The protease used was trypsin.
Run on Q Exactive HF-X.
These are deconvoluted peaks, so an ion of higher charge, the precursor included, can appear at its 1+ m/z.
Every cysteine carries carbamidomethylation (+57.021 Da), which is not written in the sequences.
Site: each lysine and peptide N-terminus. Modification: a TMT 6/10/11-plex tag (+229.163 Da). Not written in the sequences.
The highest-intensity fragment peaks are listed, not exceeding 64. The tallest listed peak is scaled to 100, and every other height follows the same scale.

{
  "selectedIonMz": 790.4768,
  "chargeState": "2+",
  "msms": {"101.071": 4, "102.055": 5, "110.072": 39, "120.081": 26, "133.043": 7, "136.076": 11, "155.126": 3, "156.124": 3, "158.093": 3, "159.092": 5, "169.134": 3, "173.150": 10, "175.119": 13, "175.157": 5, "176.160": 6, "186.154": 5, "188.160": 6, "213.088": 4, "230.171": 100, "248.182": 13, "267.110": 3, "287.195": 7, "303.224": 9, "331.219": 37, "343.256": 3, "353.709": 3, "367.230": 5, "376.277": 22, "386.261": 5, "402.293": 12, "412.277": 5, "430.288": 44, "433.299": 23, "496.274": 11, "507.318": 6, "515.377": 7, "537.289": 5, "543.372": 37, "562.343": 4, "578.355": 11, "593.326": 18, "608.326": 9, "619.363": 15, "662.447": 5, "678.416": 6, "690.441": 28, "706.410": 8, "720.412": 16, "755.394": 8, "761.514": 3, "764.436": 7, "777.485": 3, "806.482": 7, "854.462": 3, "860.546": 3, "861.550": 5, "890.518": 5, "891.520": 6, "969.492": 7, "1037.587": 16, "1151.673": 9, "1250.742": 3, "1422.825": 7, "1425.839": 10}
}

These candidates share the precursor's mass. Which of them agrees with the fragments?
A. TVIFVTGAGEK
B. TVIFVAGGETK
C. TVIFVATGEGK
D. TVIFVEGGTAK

Option: C; peptide: TVIFVATGEGK. The matched b and y ions number 8 for A, 9 for B, 12 for C and 7 for D.

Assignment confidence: 0.99
Assignments:
376.277  y1
433.299  y2
562.343  y3
619.363  y4
720.412  y5
890.518  y7
1037.587  y8
331.219  b1
430.288  b2
543.372  b3
690.441  b4
860.546  b6
412.277  b2-H2O
303.224  a1
402.293  a2
515.377  a3
662.447  a4
102.055  Imm-E
120.081  Imm-F
230.171  intact tag